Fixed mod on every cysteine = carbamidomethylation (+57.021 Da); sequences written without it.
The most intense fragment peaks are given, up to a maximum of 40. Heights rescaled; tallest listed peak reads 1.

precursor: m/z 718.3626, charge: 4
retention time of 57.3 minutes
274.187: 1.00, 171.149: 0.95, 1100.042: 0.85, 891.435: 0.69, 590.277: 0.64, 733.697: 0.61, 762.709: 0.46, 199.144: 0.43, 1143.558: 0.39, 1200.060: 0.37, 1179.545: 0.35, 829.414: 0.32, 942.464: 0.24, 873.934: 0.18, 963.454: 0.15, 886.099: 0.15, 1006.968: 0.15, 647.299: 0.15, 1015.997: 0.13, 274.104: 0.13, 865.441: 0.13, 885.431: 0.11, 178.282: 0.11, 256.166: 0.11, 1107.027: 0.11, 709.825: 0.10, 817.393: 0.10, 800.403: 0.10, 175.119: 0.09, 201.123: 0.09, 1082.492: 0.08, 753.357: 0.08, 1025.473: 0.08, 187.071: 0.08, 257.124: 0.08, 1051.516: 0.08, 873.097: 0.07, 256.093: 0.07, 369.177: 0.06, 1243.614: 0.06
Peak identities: 171.149 a2+, 175.119 y1+, 187.071 int GE, 199.144 b2+, 201.123 int SL, 256.093 int GES-H2O, 256.166 b3+, 274.104 int GES, 274.187 y2+, 733.697 y19+++, 753.357 y13++, 762.709 y20+++, 800.403 y21+++, 817.393 y14++, 829.414 y22+++, 873.934 y15++, 891.435 y24+++, 942.464 y16++, 1015.997 y17++, 1051.516 y18++, 1100.042 y19++, 1143.558 y20++, 1243.614 y22++
Call: VVGESLSPAFHLQLEESTGSREQDVR
Probability: 0.99
Runners-up: n/a
PTMs: none | Precursor mass error: +0.2 ppm | Share of listed intensity explained: 72% | Bonds covered: 14 of 25 | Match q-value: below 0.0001 | Source protein: Serine palmitoyltransferase 1 (SPTLC1, O15269) | Position in protein: 385-410 | Species: Homo sapiens

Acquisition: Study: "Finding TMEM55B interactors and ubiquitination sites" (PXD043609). The origin of the sample is Homo sapiens. Sample details: strain: U2OS; material: cells; genotype: overexpression of TMEM55B-GFP; extract: GFP immunoprecipitation, gel bands. The proteins underwent trypsin digestion. The instrument was Orbitrap Fusion Lumos, and the fragmentation method was HCD.